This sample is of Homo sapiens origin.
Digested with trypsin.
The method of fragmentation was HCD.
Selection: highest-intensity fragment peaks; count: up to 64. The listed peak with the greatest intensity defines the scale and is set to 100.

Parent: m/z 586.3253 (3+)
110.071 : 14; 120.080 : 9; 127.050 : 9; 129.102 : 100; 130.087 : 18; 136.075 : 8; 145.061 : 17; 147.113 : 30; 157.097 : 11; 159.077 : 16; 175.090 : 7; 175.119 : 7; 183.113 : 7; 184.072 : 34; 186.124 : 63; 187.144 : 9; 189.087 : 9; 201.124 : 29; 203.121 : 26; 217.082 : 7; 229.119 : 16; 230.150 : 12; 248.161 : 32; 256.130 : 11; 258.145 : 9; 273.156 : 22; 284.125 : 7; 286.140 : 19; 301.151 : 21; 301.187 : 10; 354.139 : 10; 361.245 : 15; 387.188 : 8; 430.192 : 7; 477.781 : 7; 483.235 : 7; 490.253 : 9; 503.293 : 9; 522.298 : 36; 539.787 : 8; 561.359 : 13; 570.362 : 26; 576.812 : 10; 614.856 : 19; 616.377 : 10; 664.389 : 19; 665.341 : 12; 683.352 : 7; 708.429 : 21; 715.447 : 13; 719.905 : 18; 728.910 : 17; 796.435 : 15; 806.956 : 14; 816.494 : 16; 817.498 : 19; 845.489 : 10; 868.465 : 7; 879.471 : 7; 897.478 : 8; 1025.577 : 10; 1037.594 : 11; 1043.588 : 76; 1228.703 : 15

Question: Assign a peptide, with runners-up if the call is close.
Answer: {"[Carbamyl]-TGVEVGKPTHFTVLTK": "99%"}

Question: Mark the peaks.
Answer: 147.113 (y1 +K), 248.161 (y2 +T), 361.245 (y3 +L), 561.359 (y5 +TV), 708.429 (y6 +F), 845.489 (y7 +H), 1043.588 (y9 +PT), 522.298 (y9^2), 1228.703 (y11 +GK), 614.856 (y11^2), 664.389 (y12^2 +V), 728.910 (y13^2 +E), 806.956 (y15^2 +GV), 145.061 (b1 +[Carbamyl]-T), 301.151 (b3 +GV), 430.192 (b4 +E), 129.102 (y1-18), 130.087 (y1-17), 230.150 (y2-18), 1025.577 (y9-18), 719.905 (y13-18^2), 184.072 (b2-18), 273.156 (a3), 157.097 (internal GV), 183.113 (internal TV-18), 186.124 (internal GK), 201.124 (internal TV), 229.119 (internal VE), 286.140 (internal GVE), 483.235 (internal PTHF), 683.352 (internal PTHFTV), 110.071 (immonium H), 120.080 (immonium F)

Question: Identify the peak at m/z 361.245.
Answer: m/z 361.245 is y3: the last 3 residues (LTK), charge 1+.

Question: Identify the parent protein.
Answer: Filamin-C (FLNC, Q14315), residues 880 to 895.

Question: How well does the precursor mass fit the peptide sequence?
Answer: By calculation the m/z is 586.3246, which means an error of +1.2 ppm.